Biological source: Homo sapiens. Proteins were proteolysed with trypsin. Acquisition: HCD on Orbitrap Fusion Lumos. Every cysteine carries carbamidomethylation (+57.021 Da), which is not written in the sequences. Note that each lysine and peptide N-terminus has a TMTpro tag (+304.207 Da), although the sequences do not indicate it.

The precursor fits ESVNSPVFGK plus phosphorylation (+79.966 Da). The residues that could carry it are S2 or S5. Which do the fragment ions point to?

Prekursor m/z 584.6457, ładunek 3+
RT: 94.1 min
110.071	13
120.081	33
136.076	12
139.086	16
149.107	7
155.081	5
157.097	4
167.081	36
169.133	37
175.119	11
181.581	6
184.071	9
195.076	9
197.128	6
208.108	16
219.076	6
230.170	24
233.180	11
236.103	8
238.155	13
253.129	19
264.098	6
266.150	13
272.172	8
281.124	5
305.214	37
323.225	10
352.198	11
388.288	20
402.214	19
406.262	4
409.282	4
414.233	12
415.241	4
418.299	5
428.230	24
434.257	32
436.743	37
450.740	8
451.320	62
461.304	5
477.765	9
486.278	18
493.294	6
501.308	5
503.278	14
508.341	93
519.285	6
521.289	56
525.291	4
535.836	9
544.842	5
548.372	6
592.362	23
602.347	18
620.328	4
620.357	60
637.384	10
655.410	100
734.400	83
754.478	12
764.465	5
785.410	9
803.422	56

S5 accounts for b_2 at 521.289, b_3 at 620.357 and b_4 at 734.400, which S2 cannot do. So it is S5: ESVNS(+79.97)PVFGK.

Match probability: 0.99
Interpreted peaks:
- y_3, 655.410
- y_2, 508.341
- b_4, 734.400
- y_1, 451.320
- b_3, 620.357
- b_2, 521.289
- b_5-H3PO4, 803.422
- int(PV-CO), 169.133
- whole tag, 305.214
- imm(F), 120.081
- b_1, 434.257
- a_3, 592.362
- b_3-H2O, 602.347
- b_2-H2O, 503.278
- y_4, 754.478
- a_2, 493.294
- int(PV), 197.128
- a_1, 406.262